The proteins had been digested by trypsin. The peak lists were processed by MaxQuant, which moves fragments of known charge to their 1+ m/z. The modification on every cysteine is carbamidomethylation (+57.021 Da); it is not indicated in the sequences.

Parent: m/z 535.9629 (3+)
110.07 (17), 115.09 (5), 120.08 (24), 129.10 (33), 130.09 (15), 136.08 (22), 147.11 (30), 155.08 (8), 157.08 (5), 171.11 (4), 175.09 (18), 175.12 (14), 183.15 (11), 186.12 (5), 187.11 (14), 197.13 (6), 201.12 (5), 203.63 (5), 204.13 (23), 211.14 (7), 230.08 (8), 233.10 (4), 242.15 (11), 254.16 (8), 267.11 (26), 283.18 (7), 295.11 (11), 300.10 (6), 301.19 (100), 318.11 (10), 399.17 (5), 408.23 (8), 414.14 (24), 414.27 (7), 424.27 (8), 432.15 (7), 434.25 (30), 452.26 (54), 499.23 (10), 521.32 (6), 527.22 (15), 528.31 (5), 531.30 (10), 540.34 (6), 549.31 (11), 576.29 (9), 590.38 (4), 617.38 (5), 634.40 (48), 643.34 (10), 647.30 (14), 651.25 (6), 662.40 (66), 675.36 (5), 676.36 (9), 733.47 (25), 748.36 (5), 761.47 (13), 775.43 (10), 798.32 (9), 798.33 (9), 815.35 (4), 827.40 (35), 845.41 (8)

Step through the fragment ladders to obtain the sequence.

The precursor is at m/z 535.9629, its charge is 3+, and its neutral mass is 1604.867 Da.

Starting from water plus a proton (19.018), the y series reads from the C-terminus:
y1 147.11: +128.09 = K
y2 204.13: +57.02 = G
y3 301.19: +97.06 = P
y4 414.27: +113.08 = L/I
y5 528.31: +114.04 = N
y6 643.34: +115.03 = D
y? 845.41: +202.07 = a gap that fits A + M, or D + S (order open)
What is left from the last y ion to MH+: 760.46 = an unassigned stretch

b series from the N-terminal end, starting value H+ (1.007):
b2 254.16: +253.15 = a gap that fits P + R (order open)
b4 452.26: +198.10 = a gap that fits P + T (order open)
b5 549.31: +97.05 = P
b6 662.40: +113.09 = L/I
b7 761.47: +99.07 = V

Combined: [gap 253.15][gap 198.10]PLV[gap 202.07]DNLPGK. These steps give only the mass of each gap. L stands for leucine or isoleucine, which have the same mass.

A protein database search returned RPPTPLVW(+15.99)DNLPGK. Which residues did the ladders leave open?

RP weighs 253.154, for the gap of 253.15.
PT weighs 198.100, for the gap of 198.10.
W(+15.99) weighs 202.074, for the gap of 202.07.
Calculated mass 1604.867 Da; observed 1604.867 Da.

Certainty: 90%
Fragment ions:
147.11 → y1
204.13 → y2
301.19 → y3
414.27 → y4
528.31 → y5
643.34 → y6
845.41 → y7
254.16 → b2
452.26 → b4
549.31 → b5
662.40 → b6
761.47 → b7
129.10 → y1-H2O
130.09 → y1-NH3
186.12 → y2-H2O
187.11 → y2-NH3
283.18 → y3-H2O
827.40 → y7-H2O
434.25 → b4-H2O
531.30 → b5-H2O
424.27 → a4
521.32 → a5
634.40 → a6
733.47 → a7
155.08 → PG internal
183.15 → PL-CO internal
211.14 → PL internal
230.08 → DN internal
318.11 → W(+15.99)D internal
432.15 → W(+15.99)DN internal